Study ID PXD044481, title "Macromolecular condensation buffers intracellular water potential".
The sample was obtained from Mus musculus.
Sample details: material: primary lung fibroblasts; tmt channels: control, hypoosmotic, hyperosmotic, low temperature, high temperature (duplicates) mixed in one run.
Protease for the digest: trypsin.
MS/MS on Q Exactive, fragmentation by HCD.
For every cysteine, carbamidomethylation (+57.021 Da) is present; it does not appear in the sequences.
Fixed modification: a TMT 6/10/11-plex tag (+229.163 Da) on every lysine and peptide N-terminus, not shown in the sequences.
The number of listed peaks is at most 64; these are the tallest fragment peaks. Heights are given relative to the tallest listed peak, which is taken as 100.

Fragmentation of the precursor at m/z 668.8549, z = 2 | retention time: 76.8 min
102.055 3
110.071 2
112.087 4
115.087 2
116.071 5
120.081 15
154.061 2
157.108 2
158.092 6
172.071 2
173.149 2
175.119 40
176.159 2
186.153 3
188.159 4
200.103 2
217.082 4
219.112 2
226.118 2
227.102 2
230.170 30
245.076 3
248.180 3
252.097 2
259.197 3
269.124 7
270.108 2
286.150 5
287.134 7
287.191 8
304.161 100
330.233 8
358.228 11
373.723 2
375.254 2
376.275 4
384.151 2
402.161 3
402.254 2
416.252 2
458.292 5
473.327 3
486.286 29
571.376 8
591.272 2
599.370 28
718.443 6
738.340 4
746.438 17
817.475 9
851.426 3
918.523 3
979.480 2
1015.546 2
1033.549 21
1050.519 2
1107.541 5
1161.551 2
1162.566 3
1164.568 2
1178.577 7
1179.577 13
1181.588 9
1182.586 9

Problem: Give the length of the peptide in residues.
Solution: 10 residues.

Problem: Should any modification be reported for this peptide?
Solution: None to report.

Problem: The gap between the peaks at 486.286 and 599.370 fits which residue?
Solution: It works out to 113.084, which fits leucine or isoleucine (L/I) (residue mass 113.084).

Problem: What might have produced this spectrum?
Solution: GAQLFATDER (99%)

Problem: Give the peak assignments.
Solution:
- 102.055: imm E
- 112.087: imm R-NH3
- 120.081: imm F
- 157.108: y1-H2O
- 158.092: y1-NH3
- 175.119: y1
- 200.103: int(AQ)
- 217.082: int(TD)
- 219.112: int(FA)
- 230.170: intact tag
- 245.076: int(DE)
- 259.197: a1
- 286.150: y2-H2O
- 287.134: y2-NH3
- 287.191: b1
- 304.161: y2
- 330.233: a2
- 358.228: b2
- 402.161: y3-NH3
- 458.292: a3
- 486.286: b3
- 571.376: a4
- 591.272: y5
- 599.370: b4
- 718.443: a5
- 738.340: y6
- 746.438: b5
- 817.475: b6
- 851.426: y7
- 918.523: b7
- 979.480: y8
- 1015.546: b8-H2O
- 1033.549: b8
- 1050.519: y9

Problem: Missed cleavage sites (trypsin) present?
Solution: Zero.

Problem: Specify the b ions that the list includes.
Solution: b1, b2, b3, b4, b5, b6, b7 and b8.

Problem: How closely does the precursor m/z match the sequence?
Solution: The theoretical value, m/z 668.8566, yields a relative error of -2.5 ppm.